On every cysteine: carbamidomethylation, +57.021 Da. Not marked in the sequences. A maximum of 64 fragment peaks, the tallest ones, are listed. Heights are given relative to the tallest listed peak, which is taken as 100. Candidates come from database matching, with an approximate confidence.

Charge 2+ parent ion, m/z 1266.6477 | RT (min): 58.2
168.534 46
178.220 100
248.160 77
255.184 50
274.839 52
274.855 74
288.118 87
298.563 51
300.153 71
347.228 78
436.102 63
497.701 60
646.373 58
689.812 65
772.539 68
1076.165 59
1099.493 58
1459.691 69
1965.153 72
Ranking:
  ESAYLLNFGYQGMVSIIDALVTK 0.60
  something unlisted 0.40
Identified fragments: y2 = 248.160, y3 = 347.228, y6 = 646.373, b3 = 288.118, int. IDA = 300.153

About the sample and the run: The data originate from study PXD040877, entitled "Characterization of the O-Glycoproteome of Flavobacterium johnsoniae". The origin of the sample is Flavobacterium johnsoniae UW101. Sample conditions: strain: UW101; material: soluble fraction; extract: SDS-PAGE gel bands, trypsin digest. Cleaved with trypsin. The mass spectrometer was Orbitrap Fusion Lumos.